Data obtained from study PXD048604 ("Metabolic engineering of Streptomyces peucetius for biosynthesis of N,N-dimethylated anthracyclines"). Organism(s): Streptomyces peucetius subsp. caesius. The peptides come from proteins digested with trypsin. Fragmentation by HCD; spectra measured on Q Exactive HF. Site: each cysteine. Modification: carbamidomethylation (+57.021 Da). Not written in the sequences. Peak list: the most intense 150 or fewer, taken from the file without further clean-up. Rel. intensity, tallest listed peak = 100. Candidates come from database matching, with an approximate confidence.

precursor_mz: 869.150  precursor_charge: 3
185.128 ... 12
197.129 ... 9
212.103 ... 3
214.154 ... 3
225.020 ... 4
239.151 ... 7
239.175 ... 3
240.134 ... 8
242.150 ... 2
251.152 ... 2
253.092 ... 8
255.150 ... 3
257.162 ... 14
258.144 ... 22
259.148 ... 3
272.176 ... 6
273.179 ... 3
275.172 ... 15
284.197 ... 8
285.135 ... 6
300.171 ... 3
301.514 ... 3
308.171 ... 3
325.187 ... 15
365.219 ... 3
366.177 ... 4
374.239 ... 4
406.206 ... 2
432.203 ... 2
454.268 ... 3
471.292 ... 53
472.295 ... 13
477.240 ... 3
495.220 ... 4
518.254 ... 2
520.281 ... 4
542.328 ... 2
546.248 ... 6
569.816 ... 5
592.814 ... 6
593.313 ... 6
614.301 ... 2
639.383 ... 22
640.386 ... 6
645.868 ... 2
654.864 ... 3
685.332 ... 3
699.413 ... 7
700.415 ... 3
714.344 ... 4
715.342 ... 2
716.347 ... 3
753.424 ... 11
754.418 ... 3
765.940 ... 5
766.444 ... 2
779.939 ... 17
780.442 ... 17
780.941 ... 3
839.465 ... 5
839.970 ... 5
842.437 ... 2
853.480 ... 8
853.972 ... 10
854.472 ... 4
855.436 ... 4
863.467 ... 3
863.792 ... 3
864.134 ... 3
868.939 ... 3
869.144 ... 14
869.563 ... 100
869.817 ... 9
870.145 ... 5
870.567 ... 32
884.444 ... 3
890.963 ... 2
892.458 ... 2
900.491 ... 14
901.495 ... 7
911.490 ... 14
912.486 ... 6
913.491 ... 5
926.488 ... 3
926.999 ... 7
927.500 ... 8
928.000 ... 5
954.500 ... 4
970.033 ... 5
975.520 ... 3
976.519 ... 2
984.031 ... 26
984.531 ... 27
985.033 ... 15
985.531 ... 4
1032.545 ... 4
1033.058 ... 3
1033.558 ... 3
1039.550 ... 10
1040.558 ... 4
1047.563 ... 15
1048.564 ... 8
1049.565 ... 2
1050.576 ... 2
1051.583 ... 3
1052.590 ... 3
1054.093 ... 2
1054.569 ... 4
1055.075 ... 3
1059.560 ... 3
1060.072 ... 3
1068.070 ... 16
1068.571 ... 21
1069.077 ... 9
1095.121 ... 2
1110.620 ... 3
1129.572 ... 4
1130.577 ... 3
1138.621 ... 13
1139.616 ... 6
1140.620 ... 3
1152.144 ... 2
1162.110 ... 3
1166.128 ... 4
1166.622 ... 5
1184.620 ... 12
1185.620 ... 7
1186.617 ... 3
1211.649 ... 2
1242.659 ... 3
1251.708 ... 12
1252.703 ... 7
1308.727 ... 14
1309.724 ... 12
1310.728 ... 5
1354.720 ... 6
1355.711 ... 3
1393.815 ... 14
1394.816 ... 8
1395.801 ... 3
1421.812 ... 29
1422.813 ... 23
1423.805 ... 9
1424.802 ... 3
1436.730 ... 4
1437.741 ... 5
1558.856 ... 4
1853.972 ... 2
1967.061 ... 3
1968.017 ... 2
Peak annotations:
mz,ion
275.172,y2
374.239,y3
471.292,y4
542.328,y5
639.383,y6
753.424,y7
900.491,y8
1047.563,y9
1184.620,y10
592.814,y10^2
1354.720,y12
185.128,b2
284.197,b3
699.413,b7
911.490,b9
1039.550,b10
520.281,b10^2
1138.621,b11
569.816,b11^2
1251.708,b12
1308.727,b13
654.864,b13^2
1421.812,b14
1558.856,b15
779.939,b15^2
853.480,b16^2
926.999,b17^2
1967.061,b18
984.031,b18^2
1032.545,b19^2
1068.070,b20^2
1166.128,b22^2
257.162,y2-H2O
258.144,y2-NH3
454.268,y4-NH3
839.465,y15-NH3^2
645.868,b13-H2O^2
975.520,b18-NH3^2
1059.560,b20-NH3^2
1110.620,a11
1393.815,a14
863.467,parent-NH3^3
869.144,parent^3
197.129,PV internal
212.103,NP internal
242.150,AVA internal
251.152,IH internal
285.135,HF internal
308.171,GIH internal
325.187,PVQ internal
365.219,PAPV internal
432.203,HFF internal
546.248,HFFN internal
259.148,y2-NH3 isotope
472.295,y4 isotope
593.313,y10^2 isotope
640.386,y6 isotope
700.415,b7 isotope
780.442,b15^2 isotope
780.941,b15^2 2nd isotope
839.970,y15-NH3^2 isotope
901.495,y8 isotope
912.486,b9 isotope
913.491,b9 2nd isotope
927.500,b17^2 isotope
928.000,b17^2 2nd isotope
984.531,b18^2 isotope
985.033,b18^2 2nd isotope
985.531,b18^2 3rd isotope
1040.558,b10 isotope
1048.564,y9 isotope
1049.565,y9 2nd isotope
1050.576,y9 3rd isotope
1068.571,b20^2 isotope
1069.077,b20^2 2nd isotope
1139.616,b11 isotope
1140.620,b11 2nd isotope
1166.622,b22^2 isotope
1185.620,y10 isotope
1186.617,y10 2nd isotope
1252.703,b12 isotope
1309.724,b13 isotope
1310.728,b13 2nd isotope
1394.816,a14 isotope
1422.813,b14 isotope
1423.805,b14 2nd isotope
1424.802,b14 3rd isotope
Rank 1: LAVATSRPDQVIGIHFFNPAPVQK
Estimated confidence: 99%
Elemental formula: C120H189N33O32; Matched intensity: 69%; From protein: 3-hydroxybutyryl-CoA dehydrogenase (OGH68_06625, A0ABY6I5A2); Protein positions: 128-151; Organism: Streptomyces peucetius; Observed mass: 2604.428 Da